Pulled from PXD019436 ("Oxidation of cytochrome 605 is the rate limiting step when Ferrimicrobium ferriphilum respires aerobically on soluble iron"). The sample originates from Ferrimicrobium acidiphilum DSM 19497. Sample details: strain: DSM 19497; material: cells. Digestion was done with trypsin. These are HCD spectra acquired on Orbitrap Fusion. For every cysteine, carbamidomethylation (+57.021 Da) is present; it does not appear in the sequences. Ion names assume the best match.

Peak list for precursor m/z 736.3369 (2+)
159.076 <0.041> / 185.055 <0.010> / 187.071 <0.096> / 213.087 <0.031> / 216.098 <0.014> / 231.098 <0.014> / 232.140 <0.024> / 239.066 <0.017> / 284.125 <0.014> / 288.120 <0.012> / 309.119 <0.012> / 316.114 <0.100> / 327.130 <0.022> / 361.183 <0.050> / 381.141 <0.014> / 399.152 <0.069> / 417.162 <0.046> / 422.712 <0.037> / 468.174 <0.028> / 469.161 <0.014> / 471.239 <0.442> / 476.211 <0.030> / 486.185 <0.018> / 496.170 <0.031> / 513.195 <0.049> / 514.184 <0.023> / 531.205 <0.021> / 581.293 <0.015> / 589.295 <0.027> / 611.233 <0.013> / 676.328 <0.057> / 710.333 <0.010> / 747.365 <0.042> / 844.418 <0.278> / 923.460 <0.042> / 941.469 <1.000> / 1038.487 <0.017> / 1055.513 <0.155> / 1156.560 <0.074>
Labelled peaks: 941.469 y9, 471.239 y9^2, 844.418 y8, 1055.513 y10, 316.114 b3, 187.071 b2, 1156.560 y11, 399.152 b4-H2O, 676.328 y6, 361.183 y3, 513.195 b5-H2O, 417.162 b4, 747.365 y7, 923.460 y9-H2O, 159.076 a2, 422.712 y8^2, 213.087 internal ET-H2O, 476.211 y4, 589.295 y5, 232.140 y2, 514.184 b5-NH3, 531.205 b5, 1038.487 y10-NH3, 581.293 internal PPASID, 231.098 internal ET, 216.098 internal TN, 611.233 b6-NH3, 288.120 a3
Best hit: DAETNPPASIDEGR
Match confidence: 99%
Calculated mass: 1470.6587 Da
Intensity explained: 94%
Bonds covered: 11 of 13
From protein: Phage tail sheath protein (FEAC_28460, A0A0D8FR14)
Location: 480-493
Protein's organism: Ferrimicrobium acidiphilum
Measured neutral mass: 1470.659 Da